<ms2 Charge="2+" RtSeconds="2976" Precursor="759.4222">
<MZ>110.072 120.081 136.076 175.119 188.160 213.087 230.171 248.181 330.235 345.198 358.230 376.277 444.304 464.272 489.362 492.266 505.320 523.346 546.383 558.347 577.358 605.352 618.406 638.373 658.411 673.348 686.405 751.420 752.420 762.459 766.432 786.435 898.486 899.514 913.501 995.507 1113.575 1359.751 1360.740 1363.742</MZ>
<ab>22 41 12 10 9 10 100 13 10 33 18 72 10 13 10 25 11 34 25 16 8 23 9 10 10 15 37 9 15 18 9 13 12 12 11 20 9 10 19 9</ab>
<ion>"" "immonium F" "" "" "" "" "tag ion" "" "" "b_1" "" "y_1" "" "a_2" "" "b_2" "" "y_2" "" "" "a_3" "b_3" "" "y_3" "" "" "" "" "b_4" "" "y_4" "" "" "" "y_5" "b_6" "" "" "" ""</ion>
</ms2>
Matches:
  [TMT6plex]-DFLFQDFK[TMT6plex] [0.90]
Mods: a TMT 6/10/11-plex tag on the N-terminus and a TMT 6/10/11-plex tag on K8
Calculated mass: 1516.8332 Da
Error: -2.2 ppm
Cleavages seen: 7 of 7
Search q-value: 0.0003
Taxon: Homo sapiens
Neutral mass: 1516.830 Da

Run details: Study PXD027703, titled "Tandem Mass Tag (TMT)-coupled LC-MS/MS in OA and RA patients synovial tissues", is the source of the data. The sample was taken from Homo sapiens. Sample conditions: run type: fraction series; material: synovial tissue; mixed groups: rheumatoid arthritis pools and osteoarthritis pools; extract: high pH reversed-phase peptide fraction. The peptides result from digestion with trypsin. Fragmentation by HCD; spectra measured on Q Exactive.